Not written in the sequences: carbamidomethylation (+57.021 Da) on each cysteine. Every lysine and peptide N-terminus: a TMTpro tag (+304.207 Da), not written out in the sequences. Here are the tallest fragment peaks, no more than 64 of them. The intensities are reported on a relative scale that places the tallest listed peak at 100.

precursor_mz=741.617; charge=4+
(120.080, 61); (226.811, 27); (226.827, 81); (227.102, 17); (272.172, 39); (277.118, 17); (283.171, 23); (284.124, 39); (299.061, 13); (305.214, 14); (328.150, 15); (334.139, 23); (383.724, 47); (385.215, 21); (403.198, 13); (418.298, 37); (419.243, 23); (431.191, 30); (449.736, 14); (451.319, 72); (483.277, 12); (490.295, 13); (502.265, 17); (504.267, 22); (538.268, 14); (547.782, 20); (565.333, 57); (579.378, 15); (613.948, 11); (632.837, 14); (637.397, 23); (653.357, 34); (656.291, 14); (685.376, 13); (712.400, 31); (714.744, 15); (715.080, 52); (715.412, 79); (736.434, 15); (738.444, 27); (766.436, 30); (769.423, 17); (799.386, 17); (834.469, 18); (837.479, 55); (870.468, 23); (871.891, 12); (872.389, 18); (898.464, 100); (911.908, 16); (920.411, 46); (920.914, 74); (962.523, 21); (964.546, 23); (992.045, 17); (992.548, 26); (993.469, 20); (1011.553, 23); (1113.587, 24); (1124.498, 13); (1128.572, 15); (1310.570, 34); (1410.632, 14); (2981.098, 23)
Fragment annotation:
- immonium F, 120.080
- y2, 272.172
- internal-PGE, 284.124
- cleaved tag, 305.214
- internal-FGE, 334.139
- b1, 418.298
- internal-PGEF, 431.191
- y4, 538.268
- b2, 565.333
- y16(3+), 613.948
- b3, 712.400
- b4, 769.423
- y6, 799.386
- b5-CH4SO, 834.469
- a5, 870.468
- y15(2+), 871.891
- y15(2+) 13C, 872.389
- b5, 898.464
- y16-NH3(2+), 911.908
- y16(2+), 920.411
- y16(2+) 13C, 920.914
- y8, 993.469
- b6, 1011.553
- y9, 1124.498
- y11, 1310.570
Best match: IM(+15.99)FGEILPGEFVGEMGHFNHEPR
Confidence: 0.99
Modified residues: oxidation on M2
Elemental formula: C128[13C]7H200N32[15N]2O37S2
Calculated monoisotopic mass: 2962.4431 Da
Explained intensity: 44%
Protein match: Putative transcriptional regulator (Bd3465, Q6MHS5)
Residues: 180-202
Taxon: Bdellovibrio bacteriovorus
Order taken from the database: G9-V12, G13-E14, G16-H17, F18-N19, H20-E21, P22-R23

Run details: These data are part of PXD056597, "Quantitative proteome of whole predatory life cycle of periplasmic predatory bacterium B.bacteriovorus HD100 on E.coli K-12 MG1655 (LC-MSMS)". The material is from Bdellovibrio bacteriovorus HD100. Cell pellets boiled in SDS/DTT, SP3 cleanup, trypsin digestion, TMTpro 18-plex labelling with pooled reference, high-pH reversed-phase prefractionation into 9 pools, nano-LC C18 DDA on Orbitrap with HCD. Sample details: strain: HD100 and K-12 MG1655; material: cell pellet; genotype: wild type; medium: Ca/HEPES buffer. Digestion of the proteins employed trypsin. Spectra from Orbitrap Fusion Lumos.